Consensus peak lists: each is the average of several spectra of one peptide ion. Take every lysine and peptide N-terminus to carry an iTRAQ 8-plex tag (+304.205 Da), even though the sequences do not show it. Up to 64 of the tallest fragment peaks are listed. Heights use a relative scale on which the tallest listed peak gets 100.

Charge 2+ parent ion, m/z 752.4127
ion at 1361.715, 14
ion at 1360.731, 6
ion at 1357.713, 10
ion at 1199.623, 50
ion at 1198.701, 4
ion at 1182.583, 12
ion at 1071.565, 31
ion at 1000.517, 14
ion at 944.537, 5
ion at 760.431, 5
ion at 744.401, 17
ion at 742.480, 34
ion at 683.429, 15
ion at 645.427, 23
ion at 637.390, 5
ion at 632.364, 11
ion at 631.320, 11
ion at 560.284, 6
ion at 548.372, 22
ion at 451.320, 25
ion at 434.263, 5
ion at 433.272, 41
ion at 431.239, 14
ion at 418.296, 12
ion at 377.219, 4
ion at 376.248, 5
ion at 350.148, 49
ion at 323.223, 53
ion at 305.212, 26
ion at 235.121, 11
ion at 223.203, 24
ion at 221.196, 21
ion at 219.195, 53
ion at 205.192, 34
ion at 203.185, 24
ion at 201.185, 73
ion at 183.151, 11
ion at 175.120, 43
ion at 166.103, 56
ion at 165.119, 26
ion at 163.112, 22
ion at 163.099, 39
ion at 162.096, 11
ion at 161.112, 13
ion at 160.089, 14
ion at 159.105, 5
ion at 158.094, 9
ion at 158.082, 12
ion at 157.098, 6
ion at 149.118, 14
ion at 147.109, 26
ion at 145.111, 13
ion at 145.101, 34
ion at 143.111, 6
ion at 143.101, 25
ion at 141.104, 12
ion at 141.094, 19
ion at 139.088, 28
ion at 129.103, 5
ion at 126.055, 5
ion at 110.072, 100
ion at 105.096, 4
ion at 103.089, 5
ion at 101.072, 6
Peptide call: QAQQLAEQQR (0.99)
Elemental formula: C55[13C]7H106N21[15N]O21
Calculated mass: 1502.8108 Da
Intensity explained: 18%
Backbone bonds with an ion: 8 of 9
Source protein: Cell division protein FtsN (ftsN, P29131)
Location: 158-167
Organism: Escherichia coli
Residues the ladder does not order: none
Assigned peaks:
ion at 1361.715, 14 (unassigned)
ion at 1360.731, 6 (unassigned)
ion at 1357.713, 10 (unassigned)
ion at 1199.623, 50 (unassigned)
ion at 1198.701, 4 (unassigned)
ion at 1182.583, 12 (unassigned)
ion at 1071.565, 31 (y9+)
ion at 1000.517, 14 (y8+)
ion at 944.537, 5 (b6+)
ion at 760.431, 5 (b4+)
ion at 744.401, 17 (y6+)
ion at 742.480, 34 (unassigned)
ion at 683.429, 15 (unassigned)
ion at 645.427, 23 (unassigned)
ion at 637.390, 5 (unassigned)
ion at 632.364, 11 (b3+)
ion at 631.320, 11 (y5+)
ion at 560.284, 6 (y4+)
ion at 548.372, 22 (unassigned)
ion at 451.320, 25 (unassigned)
ion at 434.263, 5 (unassigned)
ion at 433.272, 41 (b1+)
ion at 431.239, 14 (y3+)
ion at 418.296, 12 (unassigned)
ion at 377.219, 4 (unassigned)
ion at 376.248, 5 (unassigned)
ion at 350.148, 49 (unassigned)
ion at 323.223, 53 (unassigned)
ion at 305.212, 26 (whole tag)
ion at 235.121, 11 (unassigned)
ion at 223.203, 24 (unassigned)
ion at 221.196, 21 (unassigned)
ion at 219.195, 53 (unassigned)
ion at 205.192, 34 (unassigned)
ion at 203.185, 24 (unassigned)
ion at 201.185, 73 (unassigned)
ion at 183.151, 11 (unassigned)
ion at 175.120, 43 (y1+)
ion at 166.103, 56 (unassigned)
ion at 165.119, 26 (unassigned)
ion at 163.112, 22 (unassigned)
ion at 163.099, 39 (unassigned)
ion at 162.096, 11 (unassigned)
ion at 161.112, 13 (unassigned)
ion at 160.089, 14 (unassigned)
ion at 159.105, 5 (unassigned)
ion at 158.094, 9 (y1-NH3+)
ion at 158.082, 12 (unassigned)
ion at 157.098, 6 (unassigned)
ion at 149.118, 14 (unassigned)
ion at 147.109, 26 (unassigned)
ion at 145.111, 13 (unassigned)
ion at 145.101, 34 (unassigned)
ion at 143.111, 6 (unassigned)
ion at 143.101, 25 (unassigned)
ion at 141.104, 12 (unassigned)
ion at 141.094, 19 (unassigned)
ion at 139.088, 28 (unassigned)
ion at 129.103, 5 (unassigned)
ion at 126.055, 5 (unassigned)
ion at 110.072, 100 (unassigned)
ion at 105.096, 4 (unassigned)
ion at 103.089, 5 (unassigned)
ion at 101.072, 6 (imm(Q))

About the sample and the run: The sample originates from Escherichia coli. Peptides were fragmented with HCD.